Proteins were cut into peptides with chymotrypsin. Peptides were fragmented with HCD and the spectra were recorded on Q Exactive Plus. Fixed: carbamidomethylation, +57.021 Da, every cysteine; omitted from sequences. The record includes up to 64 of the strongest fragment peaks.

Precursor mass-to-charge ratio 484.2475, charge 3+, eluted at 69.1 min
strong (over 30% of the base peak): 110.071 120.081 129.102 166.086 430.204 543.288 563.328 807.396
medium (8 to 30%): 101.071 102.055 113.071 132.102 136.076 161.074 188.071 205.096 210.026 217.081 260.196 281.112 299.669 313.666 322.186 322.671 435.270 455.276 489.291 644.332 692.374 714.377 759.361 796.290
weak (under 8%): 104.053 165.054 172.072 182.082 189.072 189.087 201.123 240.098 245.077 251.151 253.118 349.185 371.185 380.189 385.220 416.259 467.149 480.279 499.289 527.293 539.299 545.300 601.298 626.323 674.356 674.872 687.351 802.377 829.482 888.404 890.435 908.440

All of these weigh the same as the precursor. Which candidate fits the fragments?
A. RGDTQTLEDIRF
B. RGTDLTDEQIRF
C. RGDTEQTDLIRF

Answer: B

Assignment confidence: 99%
Interpreted peaks:
- 101.071: immonium Q
- 102.055: immonium E
- 120.081: immonium F
- 166.086: y1
- 189.087: int(TD-CO)
- 217.081: int(TD)
- 245.077: int(DE)
- 313.666: b6-H2O++
- 322.186: y2
- 322.671: b6++
- 430.204: b4
- 435.270: y3
- 527.293: int(EQIR)
- 543.288: b5
- 563.328: y4
- 626.323: b6-H2O
- 644.332: b6
- 674.356: y5-H2O
- 692.374: y5
- 759.361: b7
- 807.396: y6
- 888.404: b8
- 890.435: y7-H2O
- 908.440: y7